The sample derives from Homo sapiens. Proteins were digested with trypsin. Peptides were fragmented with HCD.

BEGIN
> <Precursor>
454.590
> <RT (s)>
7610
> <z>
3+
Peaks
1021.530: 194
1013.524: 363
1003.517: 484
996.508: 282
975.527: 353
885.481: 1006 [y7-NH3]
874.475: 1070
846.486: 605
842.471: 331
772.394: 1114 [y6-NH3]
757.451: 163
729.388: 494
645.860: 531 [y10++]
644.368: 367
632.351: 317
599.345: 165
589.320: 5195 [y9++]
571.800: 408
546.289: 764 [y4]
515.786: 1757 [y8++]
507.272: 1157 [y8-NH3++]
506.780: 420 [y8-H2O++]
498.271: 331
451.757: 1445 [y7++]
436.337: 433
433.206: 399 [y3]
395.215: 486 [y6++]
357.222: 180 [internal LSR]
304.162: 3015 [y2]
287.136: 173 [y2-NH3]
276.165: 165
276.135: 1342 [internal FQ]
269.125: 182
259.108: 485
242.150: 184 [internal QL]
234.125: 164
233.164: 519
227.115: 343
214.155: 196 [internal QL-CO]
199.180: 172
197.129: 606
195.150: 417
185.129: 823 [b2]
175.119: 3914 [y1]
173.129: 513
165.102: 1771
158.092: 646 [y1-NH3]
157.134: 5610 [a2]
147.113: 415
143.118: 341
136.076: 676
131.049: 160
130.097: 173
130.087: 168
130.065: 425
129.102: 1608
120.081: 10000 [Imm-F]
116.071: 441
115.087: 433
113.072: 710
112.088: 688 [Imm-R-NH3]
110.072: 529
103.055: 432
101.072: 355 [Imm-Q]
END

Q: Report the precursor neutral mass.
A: 1360.748 Da. Working: subtract the proton mass 1.00728 from the m/z, then multiply by 3.

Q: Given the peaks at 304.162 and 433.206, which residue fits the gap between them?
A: Gap of 129.044 observed, consistent with residue mass 129.043 for glutamate (E).

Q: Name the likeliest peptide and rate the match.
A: ALFQLSRLEER - 0.99

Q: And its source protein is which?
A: Protein unc-45 homolog A (UNC45A, Q9H3U1), residues 573 to 583.

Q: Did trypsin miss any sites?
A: Missed after R7; count 1.

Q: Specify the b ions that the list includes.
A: b2.

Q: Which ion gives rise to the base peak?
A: m/z 120.081, ion Imm-F, the immonium ion of phenylalanine.